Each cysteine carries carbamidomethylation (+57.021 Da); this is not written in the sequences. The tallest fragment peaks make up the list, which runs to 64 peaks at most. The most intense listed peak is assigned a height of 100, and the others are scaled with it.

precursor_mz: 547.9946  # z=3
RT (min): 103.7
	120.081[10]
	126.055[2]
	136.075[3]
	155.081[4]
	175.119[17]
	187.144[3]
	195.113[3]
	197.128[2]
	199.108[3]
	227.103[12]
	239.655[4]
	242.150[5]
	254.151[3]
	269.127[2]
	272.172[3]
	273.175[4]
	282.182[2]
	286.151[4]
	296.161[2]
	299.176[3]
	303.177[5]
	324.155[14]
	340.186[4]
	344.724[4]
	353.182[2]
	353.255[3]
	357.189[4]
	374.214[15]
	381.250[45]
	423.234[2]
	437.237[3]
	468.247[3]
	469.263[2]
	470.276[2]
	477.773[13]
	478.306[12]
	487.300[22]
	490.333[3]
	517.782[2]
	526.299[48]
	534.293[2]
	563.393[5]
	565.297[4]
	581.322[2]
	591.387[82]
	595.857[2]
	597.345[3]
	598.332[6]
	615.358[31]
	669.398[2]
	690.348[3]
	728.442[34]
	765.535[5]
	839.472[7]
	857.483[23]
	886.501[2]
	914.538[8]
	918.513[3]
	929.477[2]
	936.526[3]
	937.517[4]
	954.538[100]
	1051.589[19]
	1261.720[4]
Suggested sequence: [Dimethyl]-VPGVPLPPEIQLAQR (confidence 90%)
Mods: dimethylation on the N-terminus
Calculated mass: 1640.9614 Da
Bonds covered: 12 of 14
From protein: Ribosomal RNA processing protein 1 homolog A (Rrp1, P56183)
Organism: Mus musculus
Order not shown by the fragments: V1-G3
Fragment annotation:
ion	m/z
internal PG	155.081
y1+	175.119
internal PP	195.113
internal VP	197.128
internal PE-CO	199.108
internal PE	227.103
internal IQ	242.150
internal PGV	254.151
b3+	282.182
y2-NH3+	286.151
y2+	303.177
internal PPE	324.155
internal PEI	340.186
a4+	353.255
y3-NH3+	357.189
y3+	374.214
b4+	381.250
internal LPPE	437.237
internal PEIQ	468.247
y8-NH3++	469.263
y4-NH3+	470.276
y8++	477.773
b5+	478.306
y4+	487.300
y9-NH3++	517.782
y9++	526.299
internal PLPPE	534.293
a6+	563.393
internal PPEIQ	565.297
b6+	591.387
y5-NH3+	598.332
y5+	615.358
y6+	728.442
y7-H2O+	839.472
y7+	857.483
b9+	914.538
y8-H2O+	936.526
y8-NH3+	937.517
y8+	954.538
y9+	1051.589
y11+	1261.720

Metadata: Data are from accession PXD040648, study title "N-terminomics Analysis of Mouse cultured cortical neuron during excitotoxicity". Origin (species): Mus musculus. Sample conditions: strain: C57BL/6; material: primary cortical neurons (embryonic, 7 days in vitro); medium: neurobasal medium with B27; extract: N-terminal peptide enrichment (TAILS); fraction: fraction 2. Protease used: trypsin. The mass spectrometer used was LTQ Orbitrap, with HCD as the fragmentation method.